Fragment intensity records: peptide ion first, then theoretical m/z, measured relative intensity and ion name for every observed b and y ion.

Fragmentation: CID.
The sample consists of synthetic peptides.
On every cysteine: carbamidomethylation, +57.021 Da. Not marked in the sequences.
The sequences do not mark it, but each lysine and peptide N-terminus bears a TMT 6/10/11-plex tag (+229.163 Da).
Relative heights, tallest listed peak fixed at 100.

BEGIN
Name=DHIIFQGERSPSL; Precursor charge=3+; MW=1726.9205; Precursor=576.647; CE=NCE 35
mass	Relative	label
219.134	2	y2
241.632	5	b2^2
298.174	27	b3^2
316.187	9	y3
345.197	8	b1
354.716	81	b4^2
373.196	4	y7^2
403.219	14	y4
428.250	54	b5^2
437.225	20	y8^2
482.256	47	b2
492.279	96	b6^2
510.759	54	y9^2
520.790	30	b7^2
559.320	33	y5
567.301	39	y10^2
585.311	4	b8^2
595.340	46	b3
623.843	5	y11^2
663.362	31	b9^2
688.362	24	y6
692.373	14	y12^2
706.878	60	b10^2
708.424	82	b4
745.384	100	y7
755.404	3	b11^2
798.920	28	b12^2
855.493	19	b5
873.442	30	y8
983.551	5	b6
1020.511	38	y9
1133.595	5	y10
END

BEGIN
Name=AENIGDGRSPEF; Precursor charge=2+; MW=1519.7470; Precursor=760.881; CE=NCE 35
mass	Relative	label
301.207	5	b1
392.182	4	y3
430.250	8	b2
479.214	3	y4
521.778	15	b8^2
544.293	11	b3
565.294	8	b9^2
613.820	2	b10^2
657.377	11	b4
678.341	28	b11^2
692.336	96	y6
714.398	5	b5
807.363	2	y7
829.425	100	b6
864.385	9	y8
886.447	3	b7
977.469	4	y9
1042.548	2	b8
1091.512	10	y10
1129.580	1	b9
1220.554	5	y11
END

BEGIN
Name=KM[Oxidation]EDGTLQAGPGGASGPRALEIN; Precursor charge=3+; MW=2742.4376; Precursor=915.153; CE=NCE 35
mass	Relative	label
294.218	1	b1^2
432.257	6	b3^2
488.271	1	y4
489.770	65	b4^2
514.280	5	y10^2
518.281	1	b5^2
559.309	6	y5
568.805	19	b6^2
571.302	2	y12^2
587.428	5	b1
619.828	16	y13^2
625.347	32	b7^2
648.339	16	y14^2
683.857	7	y15^2
689.376	100	b8^2
724.895	89	b9^2
747.887	2	y16^2
753.405	98	b10^2
801.932	3	b11^2
804.429	2	y17^2
812.462	61	y7
830.442	18	b12^2
858.953	23	b13^2
863.506	8	b3
869.484	18	y8
894.472	90	b14^2
937.988	8	b15^2
940.977	3	y20^2
956.516	27	y9
966.498	8	b16^2
978.533	9	b4
1027.553	11	y10
1035.554	1	b5
1084.575	16	y11
1093.075	3	b18^2
1128.594	2	b19^2
1136.602	6	b6
1141.596	10	y12
1185.136	9	b20^2
1238.649	55	y13
1249.686	35	b7
1295.670	62	y14
1306.199	5	b22^2
1366.707	32	y15
1377.745	10	b8
1448.782	11	b9
1494.766	8	y16
1505.803	11	b10
1607.850	2	y17
1765.919	18	y19
END

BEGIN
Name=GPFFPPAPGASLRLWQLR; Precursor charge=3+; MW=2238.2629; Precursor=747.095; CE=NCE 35
mass	Relative	label
287.192	11	b1
288.203	3	y2
384.244	1	b2
416.262	3	y3
492.809	4	y7^2
531.313	24	b3
536.325	3	y8^2
571.843	2	y9^2
600.354	3	y10^2
602.341	9	y4
648.880	18	y11^2
678.381	100	b4
715.425	23	y5
732.925	24	y13^2
762.930	9	b13^2
775.434	3	b5
781.452	65	y14^2
819.472	7	b14^2
854.986	17	y15^2
871.526	2	y6
872.487	2	b6
912.512	6	b15^2
928.520	8	y16^2
943.524	32	b7
977.047	67	y17^2
984.610	1	y7
1033.083	47	b17^2
1168.635	1	b10
1255.667	1	b11
1296.754	2	y11
1368.751	1	b12
1464.843	1	y13
1561.896	1	y14
END

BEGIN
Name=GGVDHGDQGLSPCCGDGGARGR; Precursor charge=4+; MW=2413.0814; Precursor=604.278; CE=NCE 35
mass	Relative	label
230.143	4	y4^2
232.140	2	y2
249.128	2	y8^3
258.654	1	y5^2
287.192	84	b1
344.213	3	b2
348.187	27	b5^2
373.189	2	y8^2
376.698	12	b6^2
388.242	6	y3
417.177	5	y12^3
434.212	45	b7^2
443.282	5	b3
453.204	6	y9^2
459.279	1	y4
473.879	3	y14^3
498.241	28	b8^2
516.300	6	y5
526.752	28	b9^2
533.219	3	y10^2
554.907	11	y16^3
558.308	46	b4
573.322	30	y6
573.914	22	y17^3
581.746	100	y11^2
583.294	79	b10^2
619.601	14	y18^3
625.262	37	y12^2
626.810	12	b11^2
657.943	5	y19^3
681.804	10	y13^2
688.349	4	y7
690.966	2	y20^3
695.367	14	b5
709.973	6	y21^3
710.314	54	y14^2
728.323	10	b20^3
745.370	2	y8
747.331	11	b21^3
752.389	6	b6
755.351	4	b13^2
774.344	25	y15^2
831.857	11	y16^2
835.367	2	b14^2
860.368	44	y17^2
863.877	2	b15^2
867.416	5	b7
921.391	55	b16^2
986.411	2	y19^2
995.474	1	b8
1052.496	2	b9
1165.580	2	b10
1252.612	4	b11
END

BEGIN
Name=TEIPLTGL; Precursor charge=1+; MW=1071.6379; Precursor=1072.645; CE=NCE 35
mass	Relative	label
331.218	4	b1
460.260	64	b2
500.308	7	y5
573.345	100	b3
613.392	2	y6
670.397	8	b4
783.481	29	b5
884.529	33	b6
941.551	13	b7
END

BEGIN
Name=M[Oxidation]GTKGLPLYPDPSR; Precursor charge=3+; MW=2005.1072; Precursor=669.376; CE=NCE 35
mass	Relative	label
359.204	100	y3
531.823	23	b6^2
571.283	3	y5
636.891	10	b8^2
718.423	26	b9^2
815.462	6	y13^2
824.463	90	b11^2
944.484	10	y8
1062.638	3	b6
END

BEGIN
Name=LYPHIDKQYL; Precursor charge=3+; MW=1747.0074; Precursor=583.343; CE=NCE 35
mass	Relative	label
295.165	4	y2
343.254	7	b1
370.718	100	b4^2
423.224	2	y3
427.260	22	b5^2
448.258	9	y5^2
484.774	27	b6^2
504.800	9	y6^2
506.318	53	b2
573.329	9	y7^2
603.370	24	b3
621.856	4	y8^2
663.403	36	b7^2
703.388	2	y9^2
727.432	9	b8^2
740.429	40	b4
780.482	20	y4
895.509	53	y5
968.540	2	b6
1008.593	29	y6
END

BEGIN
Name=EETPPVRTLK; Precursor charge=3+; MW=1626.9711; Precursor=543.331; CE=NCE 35
mass	Relative	label
359.213	15	b1
373.758	4	y4^2
376.276	28	y1
471.819	4	y6^2
488.255	45	b2
489.360	31	y2
520.345	54	y7^2
570.869	100	y8^2
589.303	43	b3
590.407	47	y3
626.859	12	b9^2
635.390	41	y9^2
686.356	3	b4
882.477	11	b6
1039.682	3	y7
END

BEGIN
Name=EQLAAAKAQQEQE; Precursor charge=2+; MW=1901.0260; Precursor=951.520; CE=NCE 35
mass	Relative	label
359.213	10	b1
405.162	1	y3
487.271	16	b2
533.220	2	y4
545.291	2	y7^2
585.866	23	b7^2
600.355	19	b3
616.328	1	y9^2
621.385	11	b8^2
661.279	4	y5
671.393	35	b4
685.414	27	b9^2
708.388	6	y11^2
732.316	3	y6
742.430	24	b5
749.443	52	b10^2
772.418	5	y12^2
813.467	71	b6
877.994	100	b12^2
1089.574	12	y7
1160.611	17	y8
1170.725	18	b7
1231.648	15	y9
1241.762	10	b8
1302.685	16	y10
1369.820	3	b9
1415.769	5	y11
1497.879	2	b10
1543.828	5	y12
1626.922	3	b11
END

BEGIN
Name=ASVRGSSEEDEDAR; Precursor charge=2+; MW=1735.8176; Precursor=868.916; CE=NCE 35
mass	Relative	label
246.156	19	y2
301.207	3	b1
361.183	9	y3
388.239	3	b2
487.308	5	b3
490.226	47	y4
502.272	3	b8^2
566.793	3	b9^2
605.253	18	y5
624.307	24	b10^2
625.766	2	y11^2
643.409	12	b4
675.300	3	y12^2
688.828	5	b11^2
700.430	3	b5
718.816	6	y13^2
734.295	15	y6
746.342	38	b12^2
781.860	13	b13^2
787.462	3	b6
874.494	2	b7
950.370	3	y8
1003.537	17	b8
1037.402	4	y9
1094.423	22	y10
1132.580	20	b9
1247.607	87	b10
1250.524	1	y11
1376.649	10	b11
1491.676	100	b12
1562.713	10	b13
END

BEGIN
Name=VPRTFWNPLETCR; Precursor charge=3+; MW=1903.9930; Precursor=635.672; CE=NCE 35
mass	Relative	label
291.700	5	b3^2
329.239	17	b1
335.150	3	y2
339.666	3	y5^2
342.224	3	b4^2
388.192	16	y6^2
415.758	4	b5^2
436.197	30	y3
445.213	3	y7^2
508.798	13	b6^2
538.253	2	y8^2
565.240	73	y4
582.393	4	b3
611.787	6	y9^2
614.345	76	b8^2
662.311	5	y10^2
670.887	42	b9^2
678.324	16	y5
683.440	4	b4
735.409	100	b10^2
740.362	2	y11^2
775.377	80	y6
785.933	19	b11^2
788.888	67	y12^2
830.509	7	b5
865.948	30	b12^2
889.420	18	y7
1016.588	2	b6
1075.499	6	y8
1130.631	7	b7
1222.567	4	y9
1323.615	2	y10
END

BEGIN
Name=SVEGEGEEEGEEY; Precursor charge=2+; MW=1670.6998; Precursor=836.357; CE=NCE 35
mass	Relative	label
311.124	12	y2
317.202	8	b1
416.271	16	b2
440.166	1	y3
497.188	10	y4
545.313	46	b3
602.335	7	b4
626.230	20	y5
731.377	60	b5
755.273	26	y6
788.399	8	b6
884.316	1	y7
917.441	59	b7
941.337	19	y8
1046.484	75	b8
1070.380	2	y9
1127.401	18	y10
1175.526	100	b9
1232.548	20	b10
1256.444	7	y11
1355.512	1	y12
1361.591	76	b11
1490.633	8	b12
END